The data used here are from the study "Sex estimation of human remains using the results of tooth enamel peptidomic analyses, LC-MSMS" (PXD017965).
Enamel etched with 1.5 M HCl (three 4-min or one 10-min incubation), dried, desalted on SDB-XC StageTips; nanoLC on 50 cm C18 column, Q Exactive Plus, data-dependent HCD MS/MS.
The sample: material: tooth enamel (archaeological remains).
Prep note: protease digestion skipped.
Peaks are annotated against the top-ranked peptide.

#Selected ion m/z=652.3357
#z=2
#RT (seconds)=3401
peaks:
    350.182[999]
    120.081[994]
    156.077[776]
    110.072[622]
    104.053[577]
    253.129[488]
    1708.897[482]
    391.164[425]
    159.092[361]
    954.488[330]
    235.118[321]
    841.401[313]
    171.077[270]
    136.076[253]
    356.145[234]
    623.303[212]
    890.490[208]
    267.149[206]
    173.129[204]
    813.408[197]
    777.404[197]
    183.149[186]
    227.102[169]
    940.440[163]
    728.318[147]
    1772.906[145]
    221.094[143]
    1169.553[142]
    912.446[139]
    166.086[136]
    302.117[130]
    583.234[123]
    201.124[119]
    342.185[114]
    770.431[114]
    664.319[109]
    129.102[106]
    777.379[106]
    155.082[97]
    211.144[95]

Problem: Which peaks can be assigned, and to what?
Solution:
y1 +H: 156.077
y2 +P: 253.129
y3 +P: 350.182
y7: 770.431
b2 +SL: 201.124
b6: 728.318
b7 +L: 841.401
b8 +L: 954.488
y2-H2O: 235.118
b6-CH4SO: 664.319
b7-CH4SO: 777.404
b8-CH4SO: 890.490
a2: 173.129
a7: 813.408
internal-LP-CO: 183.149
internal-LP: 211.144
immonium M: 104.053
immonium H: 110.072
immonium W: 159.092

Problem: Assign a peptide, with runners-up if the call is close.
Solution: SLWM[Oxidation]HGLLPPH
Reliability: 99%
Not ruled out: nothing close